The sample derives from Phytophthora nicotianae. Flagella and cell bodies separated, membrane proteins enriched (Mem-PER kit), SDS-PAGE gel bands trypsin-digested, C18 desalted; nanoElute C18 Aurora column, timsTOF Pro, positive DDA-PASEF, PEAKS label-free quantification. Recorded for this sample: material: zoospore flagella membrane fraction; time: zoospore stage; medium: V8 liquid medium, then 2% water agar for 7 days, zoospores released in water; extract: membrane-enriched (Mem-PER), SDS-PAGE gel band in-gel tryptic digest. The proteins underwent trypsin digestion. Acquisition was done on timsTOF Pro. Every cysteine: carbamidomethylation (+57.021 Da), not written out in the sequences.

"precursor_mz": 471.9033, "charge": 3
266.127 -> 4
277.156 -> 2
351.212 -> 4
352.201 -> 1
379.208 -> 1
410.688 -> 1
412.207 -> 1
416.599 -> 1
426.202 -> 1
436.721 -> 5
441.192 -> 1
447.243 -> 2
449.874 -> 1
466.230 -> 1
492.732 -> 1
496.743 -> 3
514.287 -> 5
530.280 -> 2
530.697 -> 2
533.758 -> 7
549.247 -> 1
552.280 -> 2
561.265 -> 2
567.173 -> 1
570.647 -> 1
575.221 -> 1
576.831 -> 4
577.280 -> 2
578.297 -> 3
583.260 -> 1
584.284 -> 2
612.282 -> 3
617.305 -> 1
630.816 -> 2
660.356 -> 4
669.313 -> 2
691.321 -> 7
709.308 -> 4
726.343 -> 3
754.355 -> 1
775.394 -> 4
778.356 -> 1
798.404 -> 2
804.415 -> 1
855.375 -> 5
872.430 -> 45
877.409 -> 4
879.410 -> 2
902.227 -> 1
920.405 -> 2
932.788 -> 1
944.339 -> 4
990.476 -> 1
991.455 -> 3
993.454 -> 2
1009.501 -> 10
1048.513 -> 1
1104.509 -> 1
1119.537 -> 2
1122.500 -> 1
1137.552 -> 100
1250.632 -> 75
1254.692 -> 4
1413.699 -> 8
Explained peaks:
mz,ion
447.24,y3+
660.36,y5+
775.39,y6+
872.43,y7+
436.72,y7++
1009.50,y8+
533.76,y9++
1137.55,y10+
1250.63,y11+
277.16,b2+
754.36,b7+
577.28,b10++
496.74,y8-NH3++
1048.51,y9-H2O+
1119.54,y10-H2O+
617.31,y11-NH3++
466.23,parent-NH3+++
1413.70,parent+
266.13,int(AGH)
426.20,int(PDVN)
612.28,int(PDVNW)
Putative peptide: YLAGHPDVNWNK
Match probability: 99%
Modifications: none | Elemental formula: C65H92N18O18 | Precursor error: +3.1 ppm | Share of listed intensity explained: 74% | Bond coverage: 9 of 11 | Stretches of unproven order: V8-N9, N11-K12